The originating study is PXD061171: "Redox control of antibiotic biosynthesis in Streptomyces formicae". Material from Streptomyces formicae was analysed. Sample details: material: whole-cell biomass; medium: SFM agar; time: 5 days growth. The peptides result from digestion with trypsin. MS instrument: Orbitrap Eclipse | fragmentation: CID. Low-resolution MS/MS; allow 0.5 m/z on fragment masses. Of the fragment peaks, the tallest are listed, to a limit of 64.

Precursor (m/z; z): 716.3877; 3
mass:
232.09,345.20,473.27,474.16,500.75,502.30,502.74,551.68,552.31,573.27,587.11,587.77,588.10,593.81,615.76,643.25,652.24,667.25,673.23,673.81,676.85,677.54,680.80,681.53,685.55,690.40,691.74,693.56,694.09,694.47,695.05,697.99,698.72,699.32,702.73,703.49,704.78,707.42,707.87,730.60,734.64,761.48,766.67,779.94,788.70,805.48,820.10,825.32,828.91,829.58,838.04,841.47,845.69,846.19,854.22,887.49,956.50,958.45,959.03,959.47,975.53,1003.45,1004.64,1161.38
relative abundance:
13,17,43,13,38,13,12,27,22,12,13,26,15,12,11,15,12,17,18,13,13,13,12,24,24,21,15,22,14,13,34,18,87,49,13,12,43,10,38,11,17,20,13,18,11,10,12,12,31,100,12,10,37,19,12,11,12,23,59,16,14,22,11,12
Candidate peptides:
* [+304.2071]-IIDDIEVAEDGTVQLGR (prob. 99%)
PTMs: a TMTpro tag on the N-terminus
Formula: C86[13C]7H156N22[15N]2O33
Matched intensity: 24%
Cleavages seen: 9 of 16
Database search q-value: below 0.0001
Protein match: Adenosine deaminase (add, A0A291QEQ8)
Order not shown by the fragments: I1-D4, I5-E6, V7-E9, G16-R17
Explained peaks: 232.09 -> y2; 345.20 -> y3; 473.27 -> y4; 474.16 -> y4 iso1; 573.27 -> y11++; 652.24 -> b9++; 673.23 -> y6; 694.09 -> y13++; 730.60 -> y7; 761.48 -> b4; 788.70 -> b12++; 828.91 -> b13-H2O++; 838.04 -> b13++; 845.69 -> y8; 958.45 -> b15++; 1003.45 -> b6; 1004.64 -> b6 iso1